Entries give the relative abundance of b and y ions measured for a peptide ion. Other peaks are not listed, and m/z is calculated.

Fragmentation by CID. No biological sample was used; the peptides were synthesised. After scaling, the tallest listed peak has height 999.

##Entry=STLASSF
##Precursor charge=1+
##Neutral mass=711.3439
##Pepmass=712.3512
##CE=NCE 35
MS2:
253.118, 62 y2
302.171, 172 b3
340.150, 94 y3
373.208, 796 b4
411.187, 219 y4
460.240, 656 b5
524.271, 437 y5
547.272, 999 b6

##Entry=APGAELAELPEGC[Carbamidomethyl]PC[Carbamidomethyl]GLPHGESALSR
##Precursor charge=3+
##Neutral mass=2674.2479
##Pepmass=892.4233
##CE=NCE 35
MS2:
297.156, 10 b4
426.198, 30 b5
428.717, 20 y8++
477.244, 50 y9++
533.304, 30 y5
539.282, 70 b6
562.296, 10 y11++
610.320, 50 b7
662.347, 20 y6
690.838, 160 y13++
719.368, 80 y7
739.362, 90 b8
770.853, 30 y14++
799.364, 130 y15++
852.446, 290 b9
856.427, 40 y8
863.885, 50 y16++
912.412, 999 y17++
953.480, 400 y9
968.954, 370 y18++
978.951, 40 b19++
1007.461, 539 b20++
1033.475, 250 y19++
1066.564, 20 y10
1068.994, 330 y20++
1071.983, 20 b21++
1078.542, 20 b11
1123.585, 40 y11
1125.536, 170 y21++
1135.563, 20 b12
1190.057, 100 y22++
1207.559, 20 b24++
1225.576, 60 y23++
1251.075, 20 b25++
1254.086, 30 y24++
1295.594, 60 b13
1380.669, 90 y13
1722.783, 20 b17

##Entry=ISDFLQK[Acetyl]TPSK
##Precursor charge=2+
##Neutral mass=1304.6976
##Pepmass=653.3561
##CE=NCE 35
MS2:
201.123, 30 b2
234.145, 50 y2
316.150, 110 b3
331.198, 609 y3
422.250, 30 y7++
432.245, 709 y4
463.219, 350 b4
495.785, 30 y8++
536.787, 10 b9++
553.298, 190 y9++
576.303, 420 b5
596.814, 200 y10++
602.351, 749 y5
704.361, 260 b6
730.409, 999 y6
843.493, 529 y7
874.467, 470 b7
975.515, 460 b8
990.562, 170 y8
1072.567, 20 b9
1105.589, 250 y9
1159.599, 90 b10
1192.621, 90 y10

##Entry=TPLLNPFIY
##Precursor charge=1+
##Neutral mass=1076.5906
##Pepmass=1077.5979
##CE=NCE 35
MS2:
312.192, 10 b3
425.276, 50 b4
442.234, 10 y3
539.286, 609 y4
636.372, 20 b6
653.329, 120 y5
766.413, 140 y6
783.440, 180 b7
879.497, 430 y7
896.524, 999 b8
976.550, 20 y8

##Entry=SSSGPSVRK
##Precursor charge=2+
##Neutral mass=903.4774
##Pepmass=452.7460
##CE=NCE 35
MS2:
147.113, 80 y1
175.071, 80 b2
245.161, 20 y4++
293.687, 80 y5++
303.214, 70 y2
319.125, 30 b4
322.198, 210 y6++
365.714, 999 y7++
379.693, 60 b8++
402.282, 70 y3
409.230, 240 y8++
416.178, 50 b5
489.314, 60 y4
503.210, 20 b6
586.367, 350 y5
602.278, 20 b7
643.389, 280 y6
730.421, 200 y7
758.379, 70 b8

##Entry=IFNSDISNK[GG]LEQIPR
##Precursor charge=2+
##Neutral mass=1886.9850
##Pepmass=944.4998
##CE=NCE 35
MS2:
272.172, 290 y2
375.203, 50 b3
385.256, 320 y3
462.235, 30 b4
499.293, 40 y7++
513.314, 400 y4
556.315, 30 y8++
567.283, 20 b9++
577.262, 220 b5
599.831, 20 y9++
623.825, 60 b10++
642.357, 659 y5
656.373, 70 y10++
688.346, 20 b11++
690.346, 120 b6
713.886, 50 y11++
752.376, 20 b12++
755.441, 519 y6
757.402, 170 y12++
777.378, 110 b7
808.918, 70 b13++
814.424, 430 y13++
857.444, 80 b14++
887.958, 509 y14++
891.421, 180 b8
997.579, 260 y7
1111.622, 340 y8
1133.559, 210 b9
1198.654, 999 y9
1246.643, 210 b10
1311.738, 310 y10
1375.685, 140 b11
1426.765, 90 y11
1503.744, 230 b12
1513.797, 80 y12
1616.828, 649 b13
1627.840, 60 y13
1713.881, 50 b14

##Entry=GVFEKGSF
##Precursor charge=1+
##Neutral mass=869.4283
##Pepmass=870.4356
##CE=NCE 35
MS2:
304.166, 130 b3
433.208, 430 b4
438.235, 430 y4
561.303, 210 b5
567.277, 260 y5
618.325, 529 b6
705.357, 999 b7
714.346, 460 y6

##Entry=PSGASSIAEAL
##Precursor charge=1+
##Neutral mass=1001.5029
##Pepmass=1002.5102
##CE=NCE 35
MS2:
313.151, 40 b4
400.183, 120 b5
403.219, 20 y4
487.215, 50 b6
600.299, 180 b7
603.335, 20 y6
671.336, 250 b8
690.367, 10 y7
761.404, 20 y8
800.378, 629 b9
818.425, 60 y9
871.416, 999 b10
905.457, 30 y10

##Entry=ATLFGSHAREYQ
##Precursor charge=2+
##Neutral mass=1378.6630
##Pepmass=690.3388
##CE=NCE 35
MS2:
286.176, 30 b3
310.140, 70 y2
357.682, 20 b7++
402.193, 40 y6++
433.245, 30 b4
445.709, 30 y7++
471.251, 40 b9++
474.220, 140 y8++
490.266, 20 b5
535.773, 440 b10++
547.754, 659 y9++
577.298, 40 b6
595.283, 330 y4
604.296, 420 y10++
617.304, 999 b11++
654.820, 100 y11++
666.321, 370 y5
714.357, 120 b7
785.394, 150 b8
803.379, 380 y6
890.411, 260 y7
941.495, 130 b9
947.433, 789 y8
1070.538, 190 b10
1094.501, 280 y9
1207.585, 50 y10
1233.601, 180 b11

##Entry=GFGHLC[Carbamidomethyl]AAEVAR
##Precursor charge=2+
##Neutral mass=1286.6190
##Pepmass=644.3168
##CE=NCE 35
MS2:
246.156, 30 y2
308.674, 30 y6++
336.650, 10 b6++
345.224, 70 y3
372.168, 10 b7++
399.178, 150 b4
474.267, 90 y4
512.262, 380 b5
513.761, 350 y9++
542.272, 420 y10++
545.304, 140 y5
616.341, 280 y6
672.292, 100 b6
743.329, 80 b7
776.372, 999 y7
814.366, 70 b8
889.456, 729 y8
943.409, 90 b9
1026.515, 30 y9
1042.477, 50 b10
1083.536, 40 y10
1113.515, 50 b11